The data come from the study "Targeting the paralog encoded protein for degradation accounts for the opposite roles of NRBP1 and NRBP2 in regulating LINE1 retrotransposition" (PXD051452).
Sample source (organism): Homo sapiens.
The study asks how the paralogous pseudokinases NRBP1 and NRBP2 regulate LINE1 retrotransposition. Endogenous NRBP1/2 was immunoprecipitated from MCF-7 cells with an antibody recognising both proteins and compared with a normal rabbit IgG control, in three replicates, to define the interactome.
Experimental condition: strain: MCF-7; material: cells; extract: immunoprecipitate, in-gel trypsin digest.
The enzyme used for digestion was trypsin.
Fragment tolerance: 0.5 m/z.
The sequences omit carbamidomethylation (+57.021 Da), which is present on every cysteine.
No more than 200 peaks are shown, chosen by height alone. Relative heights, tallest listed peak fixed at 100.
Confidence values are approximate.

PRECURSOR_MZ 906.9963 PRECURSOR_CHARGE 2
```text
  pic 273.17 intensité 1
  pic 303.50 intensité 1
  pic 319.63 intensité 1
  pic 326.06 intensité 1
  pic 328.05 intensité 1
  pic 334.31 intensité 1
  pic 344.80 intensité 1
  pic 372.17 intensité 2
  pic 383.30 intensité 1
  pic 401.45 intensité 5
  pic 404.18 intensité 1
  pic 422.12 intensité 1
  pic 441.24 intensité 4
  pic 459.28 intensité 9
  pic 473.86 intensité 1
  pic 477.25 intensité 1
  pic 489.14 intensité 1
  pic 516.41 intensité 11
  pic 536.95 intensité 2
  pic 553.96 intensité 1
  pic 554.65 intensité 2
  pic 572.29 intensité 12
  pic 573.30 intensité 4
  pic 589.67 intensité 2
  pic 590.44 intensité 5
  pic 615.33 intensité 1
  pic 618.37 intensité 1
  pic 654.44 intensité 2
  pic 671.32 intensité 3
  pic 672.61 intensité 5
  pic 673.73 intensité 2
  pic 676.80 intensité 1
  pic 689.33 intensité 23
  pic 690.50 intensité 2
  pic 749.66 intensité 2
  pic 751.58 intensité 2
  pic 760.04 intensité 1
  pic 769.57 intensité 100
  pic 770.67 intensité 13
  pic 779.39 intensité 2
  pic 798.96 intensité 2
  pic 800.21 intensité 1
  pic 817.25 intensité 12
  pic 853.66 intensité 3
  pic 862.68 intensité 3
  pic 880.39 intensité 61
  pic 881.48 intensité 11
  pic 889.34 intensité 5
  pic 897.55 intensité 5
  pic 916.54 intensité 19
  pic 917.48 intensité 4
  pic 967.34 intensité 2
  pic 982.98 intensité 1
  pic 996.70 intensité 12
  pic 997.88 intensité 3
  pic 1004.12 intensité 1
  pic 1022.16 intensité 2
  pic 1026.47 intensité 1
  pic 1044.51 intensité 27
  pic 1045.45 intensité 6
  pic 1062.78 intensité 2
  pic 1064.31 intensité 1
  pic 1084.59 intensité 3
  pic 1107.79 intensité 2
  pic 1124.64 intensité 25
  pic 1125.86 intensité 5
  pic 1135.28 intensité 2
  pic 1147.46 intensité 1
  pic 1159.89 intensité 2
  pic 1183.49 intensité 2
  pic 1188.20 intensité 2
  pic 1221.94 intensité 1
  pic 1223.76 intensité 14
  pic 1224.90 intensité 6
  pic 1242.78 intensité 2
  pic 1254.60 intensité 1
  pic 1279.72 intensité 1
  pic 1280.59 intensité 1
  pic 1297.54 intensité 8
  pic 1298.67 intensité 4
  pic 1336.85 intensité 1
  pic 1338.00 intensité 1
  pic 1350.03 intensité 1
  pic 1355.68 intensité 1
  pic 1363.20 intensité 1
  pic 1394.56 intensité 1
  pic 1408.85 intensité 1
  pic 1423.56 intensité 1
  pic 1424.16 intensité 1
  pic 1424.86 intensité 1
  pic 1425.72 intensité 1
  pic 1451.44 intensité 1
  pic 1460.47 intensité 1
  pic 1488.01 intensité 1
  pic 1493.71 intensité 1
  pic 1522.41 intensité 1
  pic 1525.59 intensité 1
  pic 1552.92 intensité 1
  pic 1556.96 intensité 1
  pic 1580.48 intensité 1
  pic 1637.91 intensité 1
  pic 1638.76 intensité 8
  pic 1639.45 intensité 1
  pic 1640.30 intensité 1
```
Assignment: (+26.02)-ESFSLVQVQPGVDIIR
Conf.: 85%
Modifications: an acetaldehyde adduct on the N-terminus | Monoisotopic mass: 1811.9781 Da | Precursor mass error: -0.1 ppm | Explained intensity: 82% | Bonds covered: 9 of 15 | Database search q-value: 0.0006 | From protein: Large proline-rich protein BAG6 (BAG6, P46379) | Species: Homo sapiens | Order not fixed by the main ion series: E1-L5, G11-V12
Marked peaks: 401.45 y3; 516.41 y4; 672.61 y6; 769.57 y7; 897.55 y8; 996.70 y9; 1223.76 y11; 590.44 b5; 689.33 b6; 817.25 b7; 916.54 b8; 1044.51 b9; 1297.54 b12; 1638.76 b15; 654.44 y6-H2O; 751.58 y7-H2O; 880.39 y8-NH3; 459.28 b4-H2O; 572.29 b5-H2O; 671.32 b6-H2O; 1124.64 y10 or b10-NH3; 573.30 b5-H2O 13C; 673.73 y6 13C; 690.50 b6 13C; 770.67 y7 13C; 881.48 y8-NH3 13C; 917.48 b8 13C; 997.88 y9 13C; 1045.45 b9 13C; 1224.90 y11 13C; 1298.67 b12 13C